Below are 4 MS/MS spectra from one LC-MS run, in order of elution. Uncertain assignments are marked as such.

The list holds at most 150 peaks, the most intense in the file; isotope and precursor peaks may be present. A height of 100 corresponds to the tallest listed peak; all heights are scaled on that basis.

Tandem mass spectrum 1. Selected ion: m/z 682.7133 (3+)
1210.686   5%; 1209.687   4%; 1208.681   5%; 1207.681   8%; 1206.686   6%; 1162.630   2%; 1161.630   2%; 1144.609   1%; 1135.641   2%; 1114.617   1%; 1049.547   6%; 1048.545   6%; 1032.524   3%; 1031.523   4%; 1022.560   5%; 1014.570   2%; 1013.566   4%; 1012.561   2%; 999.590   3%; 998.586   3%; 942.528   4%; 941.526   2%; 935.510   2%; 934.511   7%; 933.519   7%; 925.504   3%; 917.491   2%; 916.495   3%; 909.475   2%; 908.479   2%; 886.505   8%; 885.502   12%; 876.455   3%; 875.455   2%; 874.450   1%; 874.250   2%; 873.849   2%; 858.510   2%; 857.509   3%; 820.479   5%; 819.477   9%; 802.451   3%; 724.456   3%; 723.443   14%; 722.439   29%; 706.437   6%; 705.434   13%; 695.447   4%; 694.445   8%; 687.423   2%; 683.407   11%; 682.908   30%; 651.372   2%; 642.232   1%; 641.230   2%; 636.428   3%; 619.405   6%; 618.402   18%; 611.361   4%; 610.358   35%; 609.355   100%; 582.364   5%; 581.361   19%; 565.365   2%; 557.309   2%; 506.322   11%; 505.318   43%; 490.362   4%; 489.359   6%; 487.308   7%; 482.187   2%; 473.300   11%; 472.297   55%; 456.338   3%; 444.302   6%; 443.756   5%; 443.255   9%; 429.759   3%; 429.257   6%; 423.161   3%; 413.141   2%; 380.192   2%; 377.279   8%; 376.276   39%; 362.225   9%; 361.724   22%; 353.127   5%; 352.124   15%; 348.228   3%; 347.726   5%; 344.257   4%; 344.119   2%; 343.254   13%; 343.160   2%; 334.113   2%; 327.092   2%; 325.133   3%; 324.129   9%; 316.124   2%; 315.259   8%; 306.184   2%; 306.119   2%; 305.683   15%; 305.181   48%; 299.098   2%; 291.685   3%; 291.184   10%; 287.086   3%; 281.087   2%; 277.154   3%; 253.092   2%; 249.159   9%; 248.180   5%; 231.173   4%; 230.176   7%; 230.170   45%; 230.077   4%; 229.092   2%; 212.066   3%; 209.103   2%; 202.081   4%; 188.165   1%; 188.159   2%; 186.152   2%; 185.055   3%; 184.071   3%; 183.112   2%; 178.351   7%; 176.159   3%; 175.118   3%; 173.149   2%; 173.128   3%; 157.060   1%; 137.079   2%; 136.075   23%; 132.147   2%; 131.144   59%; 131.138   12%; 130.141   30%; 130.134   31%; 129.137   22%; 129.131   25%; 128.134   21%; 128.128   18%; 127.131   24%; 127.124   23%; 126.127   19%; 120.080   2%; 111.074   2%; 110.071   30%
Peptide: [TMT6plex]-LEHLYLN[Deamidated]NNSIEK[TMT6plex], probability 95%
Modifications: a TMT 6/10/11-plex tag on the N-terminus, deamidation on N7 and a TMT 6/10/11-plex tag on K13; Precursor error: -0.9 ppm; Bonds covered: 12 of 12; Order taken from the database: none
Annotated peaks:
110.071	H immonium
111.074	H immonium 13C
126.127	reporter ion
127.124	reporter ion
127.131	reporter ion
128.128	reporter ion
128.134	reporter ion
129.131	reporter ion
129.137	reporter ion
130.134	reporter ion
130.141	reporter ion
131.138	reporter ion
131.144	reporter ion
132.147	reporter ion 13C
136.075	Y immonium
137.079	Y immonium 13C
184.071	int. NS-H2O
202.081	int. NS
229.092	int. NN
230.077	int. N[Deamidated]N
230.170	cleaved tag
231.173	cleaved tag 13C
249.159	int. LY-CO
277.154	int. LY
305.181	b3++
305.683	b3++ 13C
306.184	b3++ 13C2
315.259	a1+
316.124	int. NNS
343.160	int. LN[Deamidated]N
343.254	b1+
344.119	int. N[Deamidated]NN
344.257	b1+ 13C
361.724	b4++
362.225	b4++ 13C
376.276	y1+
377.279	y1+ 13C
380.192	int. EHL
443.255	b5++
443.756	b5++ 13C
444.302	a2+
472.297	b2+
473.300	b2+ 13C
487.308	y2-H2O+
505.318	y2+
506.322	y2+ 13C
557.309	b7++
581.361	a3+
582.364	a3+ 13C
609.355	b3+
610.358	b3+ 13C
611.361	b3+ 13C2
618.402	y3+
619.405	y3+ 13C
687.423	y4-H2O+
694.445	a4+
695.447	a4+ 13C
705.434	y4+
706.437	y4+ 13C
722.439	b4+
723.443	b4+ 13C
802.451	y5-NH3+
819.477	y5+
820.479	y5+ 13C
857.509	a5+
858.510	a5+ 13C
885.502	b5+
886.505	b5+ 13C
916.495	y6-NH3+
917.491	y6-NH3+ 13C
933.519	y6+
998.586	b6+
999.590	b6+ 13C
1031.523	y7-NH3+
1032.524	y7-NH3+ 13C
1048.545	y7+
1049.547	y7+ 13C
1144.609	y8-NH3+
1161.630	y8+
1162.630	y8+ 13C

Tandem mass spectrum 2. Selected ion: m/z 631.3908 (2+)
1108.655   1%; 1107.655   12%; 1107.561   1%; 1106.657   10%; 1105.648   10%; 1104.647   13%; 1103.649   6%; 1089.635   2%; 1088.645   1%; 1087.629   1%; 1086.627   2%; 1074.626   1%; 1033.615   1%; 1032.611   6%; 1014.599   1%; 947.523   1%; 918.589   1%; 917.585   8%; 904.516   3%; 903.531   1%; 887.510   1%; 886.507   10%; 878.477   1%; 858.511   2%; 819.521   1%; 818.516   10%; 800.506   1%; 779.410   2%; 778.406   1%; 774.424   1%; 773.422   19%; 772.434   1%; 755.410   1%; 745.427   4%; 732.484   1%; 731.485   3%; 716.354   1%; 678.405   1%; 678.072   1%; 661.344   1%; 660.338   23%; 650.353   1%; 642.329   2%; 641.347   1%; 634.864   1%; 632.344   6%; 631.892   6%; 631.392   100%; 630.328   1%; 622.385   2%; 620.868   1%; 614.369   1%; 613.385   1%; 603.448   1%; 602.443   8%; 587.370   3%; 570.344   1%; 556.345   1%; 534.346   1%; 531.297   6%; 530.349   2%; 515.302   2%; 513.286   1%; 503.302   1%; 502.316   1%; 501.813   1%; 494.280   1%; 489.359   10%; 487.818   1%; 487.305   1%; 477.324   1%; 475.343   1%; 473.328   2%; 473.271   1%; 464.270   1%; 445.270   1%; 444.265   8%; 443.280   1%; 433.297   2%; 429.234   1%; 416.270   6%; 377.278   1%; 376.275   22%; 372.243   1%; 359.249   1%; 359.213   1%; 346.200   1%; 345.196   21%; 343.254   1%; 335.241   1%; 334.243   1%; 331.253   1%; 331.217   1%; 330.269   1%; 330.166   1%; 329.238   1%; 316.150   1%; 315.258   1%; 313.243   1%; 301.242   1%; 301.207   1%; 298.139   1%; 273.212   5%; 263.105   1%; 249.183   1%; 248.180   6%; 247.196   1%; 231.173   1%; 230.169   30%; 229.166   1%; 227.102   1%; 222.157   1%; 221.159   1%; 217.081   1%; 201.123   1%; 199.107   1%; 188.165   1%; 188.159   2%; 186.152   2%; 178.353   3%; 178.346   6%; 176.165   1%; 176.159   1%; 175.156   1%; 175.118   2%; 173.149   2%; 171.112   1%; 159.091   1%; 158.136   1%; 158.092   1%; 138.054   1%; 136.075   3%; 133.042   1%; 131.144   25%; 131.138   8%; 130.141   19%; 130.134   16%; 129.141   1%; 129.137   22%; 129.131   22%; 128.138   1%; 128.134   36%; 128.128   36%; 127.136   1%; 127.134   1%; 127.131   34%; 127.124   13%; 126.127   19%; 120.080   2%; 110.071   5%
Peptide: [TMT6plex]-DVSELLK[TMT6plex], probability 99%
Modifications: a TMT 6/10/11-plex tag on the N-terminus and a TMT 6/10/11-plex tag on K7; Precursor error: -1.9 ppm; Bonds covered: 6 of 6; Order taken from the database: none
Annotated peaks:
126.127	reporter ion
127.124	reporter ion
127.131	reporter ion
127.134	reporter ion
127.136	reporter ion
128.128	reporter ion
128.134	reporter ion
128.138	reporter ion
129.131	reporter ion
129.137	reporter ion
129.141	reporter ion
130.134	reporter ion
130.141	reporter ion
131.138	reporter ion
131.144	reporter ion
217.081	int. SE
230.169	cleaved tag
231.173	cleaved tag 13C
298.139	int. VSE-H2O
316.150	int. VSE
330.166	int. SEL
345.196	b1+
346.200	b1+ 13C
359.249	y1-NH3+
376.275	y1+
377.278	y1+ 13C
416.270	a2+
429.234	int. VSEL
444.265	b2+
445.270	b2+ 13C
489.359	y2+
503.302	a3+
513.286	b3-H2O+
531.297	b3+
602.443	y3+
603.448	y3+ 13C
622.385	precursor-H2O++
631.392	precursor++
631.892	precursor++ 13C
632.344	a4+
642.329	b4-H2O+
660.338	b4+
661.344	b4+ 13C
731.485	y4+
732.484	y4+ 13C
745.427	a5+
755.410	b5-H2O+
773.422	b5+
774.424	b5+ 13C
800.506	y5-H2O+
818.516	y5+
819.521	y5+ 13C
858.511	a6+
886.507	b6+
887.510	b6+ 13C
917.585	y6+
918.589	y6+ 13C

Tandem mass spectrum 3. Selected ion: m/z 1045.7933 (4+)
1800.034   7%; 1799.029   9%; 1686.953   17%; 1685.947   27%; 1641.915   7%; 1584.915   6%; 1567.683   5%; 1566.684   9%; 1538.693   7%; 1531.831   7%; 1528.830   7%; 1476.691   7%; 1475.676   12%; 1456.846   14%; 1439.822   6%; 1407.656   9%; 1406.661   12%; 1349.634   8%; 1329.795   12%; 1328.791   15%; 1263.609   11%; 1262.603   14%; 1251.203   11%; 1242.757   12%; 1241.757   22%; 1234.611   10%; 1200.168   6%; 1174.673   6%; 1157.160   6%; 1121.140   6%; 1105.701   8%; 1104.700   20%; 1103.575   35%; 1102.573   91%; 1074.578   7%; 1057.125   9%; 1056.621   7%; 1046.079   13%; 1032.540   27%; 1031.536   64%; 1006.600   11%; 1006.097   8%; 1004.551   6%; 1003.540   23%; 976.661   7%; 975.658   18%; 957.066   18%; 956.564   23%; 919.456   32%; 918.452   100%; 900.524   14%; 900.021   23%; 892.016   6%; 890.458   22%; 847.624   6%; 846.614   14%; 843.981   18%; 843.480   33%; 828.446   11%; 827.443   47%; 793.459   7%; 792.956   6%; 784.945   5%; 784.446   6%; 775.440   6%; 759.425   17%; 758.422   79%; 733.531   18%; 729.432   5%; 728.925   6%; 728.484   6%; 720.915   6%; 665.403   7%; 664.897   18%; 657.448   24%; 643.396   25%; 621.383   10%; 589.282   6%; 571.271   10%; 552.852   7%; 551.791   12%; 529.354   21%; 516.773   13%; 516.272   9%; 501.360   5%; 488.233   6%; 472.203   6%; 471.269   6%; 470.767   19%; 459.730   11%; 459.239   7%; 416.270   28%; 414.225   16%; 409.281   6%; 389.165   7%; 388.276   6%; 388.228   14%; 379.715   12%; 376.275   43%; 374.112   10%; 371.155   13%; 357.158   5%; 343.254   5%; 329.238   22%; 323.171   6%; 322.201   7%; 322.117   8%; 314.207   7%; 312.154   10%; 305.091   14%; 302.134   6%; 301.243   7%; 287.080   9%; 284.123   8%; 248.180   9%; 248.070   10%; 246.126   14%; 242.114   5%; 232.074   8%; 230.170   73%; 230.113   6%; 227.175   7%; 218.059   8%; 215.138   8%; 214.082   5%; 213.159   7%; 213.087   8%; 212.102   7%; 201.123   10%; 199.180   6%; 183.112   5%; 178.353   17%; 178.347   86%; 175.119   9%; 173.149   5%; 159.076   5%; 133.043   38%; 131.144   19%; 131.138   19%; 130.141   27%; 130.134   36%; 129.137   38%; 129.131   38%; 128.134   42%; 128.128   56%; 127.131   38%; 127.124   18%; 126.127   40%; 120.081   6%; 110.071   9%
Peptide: [TMT6plex]-VSLNDC[Carbamidomethyl]LAC[Carbamidomethyl]SGC[Carbamidomethyl]ITSAETVLITQQSHEELK[TMT6plex]K[TMT6plex] with an M+1 precursor, probability 99%
Modifications: a TMT 6/10/11-plex tag on the N-terminus, carbamidomethylation on C6, carbamidomethylation on C9, carbamidomethylation on C12, a TMT 6/10/11-plex tag on K30 and a TMT 6/10/11-plex tag on K31; Bonds covered: 28 of 30; Protein: Cytosolic iron-sulfur assembly component 3 (CIAO3, Q9H6Q4); Order taken from the database: I13-T14, S15-A16
Annotated peaks:
110.071	H immonium
126.127	reporter ion
127.124	reporter ion
127.131	reporter ion
128.128	reporter ion
128.134	reporter ion
129.131	reporter ion
129.137	reporter ion
130.134	reporter ion
130.141	reporter ion
131.138	reporter ion
131.144	reporter ion
133.043	C(cam) immonium
159.076	int. SA
183.112	int. SL-H2O
199.180	int. LI-CO
201.123	int. SL
212.102	int. TQ-H2O
213.159	int. VL
215.138	int. IT
218.059	int. GC[Carbamidomethyl]
227.175	int. LI
230.113	int. TQ
230.170	cleaved tag
232.074	int. AC[Carbamidomethyl]
248.070	int. C[Carbamidomethyl]S
284.123	int. AET-H2O
287.080	int. C[Carbamidomethyl]SG-H2O
301.243	a1+
302.134	int. AET
305.091	int. C[Carbamidomethyl]SG
314.207	int. TVL
329.238	b1+
376.275	y1+
388.276	a2+
389.165	int. TSAE
416.270	b2+
501.360	a3+
529.354	b3+
552.852	y5++
621.383	y6++
643.396	b4+
664.897	y7++
665.403	y7++ 13C
728.925	y8++
729.432	int. EELK[TMT6plex]
733.531	y2+
758.422	b5+
759.425	b5+ 13C
784.446	y9-NH3++
784.945	y9-NH3++ 13C
792.956	y9++
793.459	y9++ 13C
843.480	y10++
843.981	y10++ 13C
846.614	y3+
847.624	y3+ 13C
890.458	a6+
900.021	y11++
900.524	y11++ 13C
918.452	b6+
919.456	b6+ 13C
956.564	y12++
957.066	y12++ 13C
975.658	y4+
976.661	y4+ 13C
1003.540	a7+
1004.551	a7+ 13C
1006.097	y13++
1006.600	y13++ 13C
1031.536	b7+
1032.540	b7+ 13C
1056.621	y14++
1057.125	y14++ 13C
1074.578	a8+
1102.573	b8+
1103.575	b8+ 13C
1104.700	y5+
1105.701	y5+ 13C
1121.140	y15++
1200.168	y17++
1234.611	a9+
1241.757	y6+
1242.757	y6+ 13C
1262.603	b9+
1263.609	b9+ 13C
1328.791	y7+
1329.795	y7+ 13C
1349.634	b10+
1406.661	b11+
1407.656	b11+ 13C
1439.822	y8-NH3+
1456.846	y8+
1538.693	a12+
1566.684	b12+
1567.683	b12+ 13C
1584.915	y9+
1685.947	y10+
1686.953	y10+ 13C
1799.029	y11+
1800.034	y11+ 13C

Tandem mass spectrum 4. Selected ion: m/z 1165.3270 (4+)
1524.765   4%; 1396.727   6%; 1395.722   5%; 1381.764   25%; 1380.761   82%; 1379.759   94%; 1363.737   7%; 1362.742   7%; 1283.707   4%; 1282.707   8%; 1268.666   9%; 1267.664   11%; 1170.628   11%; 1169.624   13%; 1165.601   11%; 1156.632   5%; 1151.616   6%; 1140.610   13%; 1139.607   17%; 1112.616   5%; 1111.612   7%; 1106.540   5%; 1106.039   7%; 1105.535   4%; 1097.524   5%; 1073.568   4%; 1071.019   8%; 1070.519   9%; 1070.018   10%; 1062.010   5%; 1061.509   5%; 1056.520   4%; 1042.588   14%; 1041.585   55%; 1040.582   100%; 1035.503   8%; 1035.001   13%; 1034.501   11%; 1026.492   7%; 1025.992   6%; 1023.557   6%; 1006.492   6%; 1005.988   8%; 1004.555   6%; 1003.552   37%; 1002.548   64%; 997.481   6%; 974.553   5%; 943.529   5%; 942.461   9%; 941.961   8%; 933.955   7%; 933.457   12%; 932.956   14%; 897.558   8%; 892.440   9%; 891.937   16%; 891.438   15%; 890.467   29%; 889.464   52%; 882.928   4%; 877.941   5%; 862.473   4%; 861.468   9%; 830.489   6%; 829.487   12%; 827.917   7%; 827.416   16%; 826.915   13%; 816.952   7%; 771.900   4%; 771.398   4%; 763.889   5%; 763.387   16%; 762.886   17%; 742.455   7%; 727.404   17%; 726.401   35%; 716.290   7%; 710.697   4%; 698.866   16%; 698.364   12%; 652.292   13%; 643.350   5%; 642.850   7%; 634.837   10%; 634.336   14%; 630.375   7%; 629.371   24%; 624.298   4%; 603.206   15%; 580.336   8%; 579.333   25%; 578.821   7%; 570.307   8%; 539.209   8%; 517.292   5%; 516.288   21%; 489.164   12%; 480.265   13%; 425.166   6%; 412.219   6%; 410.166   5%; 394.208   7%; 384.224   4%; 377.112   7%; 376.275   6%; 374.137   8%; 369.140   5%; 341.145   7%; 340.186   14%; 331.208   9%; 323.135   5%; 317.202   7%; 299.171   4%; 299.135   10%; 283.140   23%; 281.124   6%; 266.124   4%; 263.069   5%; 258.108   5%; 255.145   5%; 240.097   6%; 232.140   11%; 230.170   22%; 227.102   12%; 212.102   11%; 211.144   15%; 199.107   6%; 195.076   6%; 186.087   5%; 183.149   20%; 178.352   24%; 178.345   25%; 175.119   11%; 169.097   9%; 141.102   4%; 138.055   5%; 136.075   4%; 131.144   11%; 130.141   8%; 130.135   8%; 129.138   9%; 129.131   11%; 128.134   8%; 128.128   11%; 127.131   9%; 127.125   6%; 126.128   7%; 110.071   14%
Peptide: [TMT6plex]-SYVFYLHQQEQETQGAAAPANPEM[Oxidation]DNLPLEPNSILGQVGR with an M+1 precursor, probability 65% or [TMT6plex]-SYVFYLHQQEQETQGAAAPANP[Oxidation]EMDNLPLEPNSILGQVGR with an M+1 precursor, probability 15% or [TMT6plex]-SYVFYLHQQEQETQGAAAP[Oxidation]ANPEMDNLPLEPNSILGQVGR with an M+1 precursor, probability 15%
Protein: Bcl-2 homologous antagonist/killer (Bak1, O08734)
Annotated peaks (first sequence):
110.071	H immonium
126.128	reporter ion
127.125	reporter ion
127.131	reporter ion
128.128	reporter ion
128.134	reporter ion
129.131	reporter ion
129.138	reporter ion
130.135	reporter ion
130.141	reporter ion
131.144	reporter ion
136.075	Y immonium
141.102	int. AP-CO
169.097	int. AP
175.119	y1+
183.149	int. LP-CO
186.087	int. QG
199.107	int. PE-CO
211.144	int. LP
212.102	int. NP
227.102	int. PE
230.170	cleaved tag
232.140	y2+
240.097	int. QE-H2O
258.108	int. QE
263.069	int. M[Oxidation]D
266.124	int. HQ
281.124	int. PNS-H2O
283.140	int. PAN
299.135	int. PNS
299.171	int. LGQ
317.202	b1+
323.135	int. NPE-H2O
331.208	y3+
340.186	int. PLE
341.145	int. NPE
374.137	int. PEM[Oxidation]
377.112	int. M[Oxidation]DN
412.219	int. PNSI
480.265	b2+
489.164	int. PEM[Oxidation]D
516.288	y5+
517.292	y5+ 13C
570.307	b7++
579.333	b3+
580.336	b3+ 13C
603.206	int. PEM[Oxidation]DN
629.371	y6+
630.375	y6+ 13C
634.336	b8++
634.837	b8++ 13C
698.364	b9++
698.866	b9++ 13C
716.290	int. PEM[Oxidation]DNL
726.401	b4+
727.404	b4+ 13C
742.455	y7+
762.886	b10++
763.387	b10++ 13C
763.889	b10++ 13C2
826.915	b11++
827.416	b11++ 13C
827.917	b11++ 13C2
829.487	y8+
830.489	y8+ 13C
861.468	y16++
882.928	b12-NH3++
889.464	b5+
890.467	b5+ 13C
891.438	b12++
891.937	b12++ 13C
892.440	b12++ 13C2
932.956	b13-H2O++
933.457	b13-H2O++ 13C
933.955	b13-H2O++ 13C2
941.961	b13++
942.461	b13++ 13C
943.529	y9+
974.553	a6+
997.481	b14-NH3++
1002.548	b6+
1003.552	b6+ 13C
1004.555	b6+ 13C2
1005.988	b14++
1006.492	b14++ 13C
1023.557	y10-NH3+
1025.992	b15-NH3++
1026.492	b15-NH3++ 13C
1034.501	b15++
1035.001	b15++ 13C
1035.503	b15++ 13C2
1040.582	y10+
1041.585	y10+ 13C
1042.588	y10+ 13C2
1061.509	b16-NH3++
1062.010	b16-NH3++ 13C
1070.018	b16++
1070.519	b16++ 13C
1071.019	b16++ 13C2
1105.535	b17++
1106.039	b17++ 13C
1106.540	b17++ 13C2
1111.612	a7+
1112.616	a7+ 13C
1139.607	b7+
1140.610	b7+ 13C
1151.616	y11-H2O+
1169.624	y11+
1170.628	y11+ 13C
1267.664	b8+
1268.666	b8+ 13C
1282.707	y12+
1283.707	y12+ 13C
1362.742	y13-NH3+
1363.737	y13-NH3+ 13C
1379.759	y13+
1380.761	y13+ 13C
1381.764	y13+ 13C2
1395.722	b9+
1396.727	b9+ 13C
1524.765	b10+

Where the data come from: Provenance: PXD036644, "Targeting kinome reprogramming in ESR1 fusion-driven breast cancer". Organisms in this study: Homo sapiens and Mus musculus. Experimental condition: material: patient-derived xenograft tumor; clinical group: ER-positive breast cancer; fraction: 04. The proteins had been digested by trypsin. Spectra were recorded on LTQ Orbitrap using HCD fragmentation.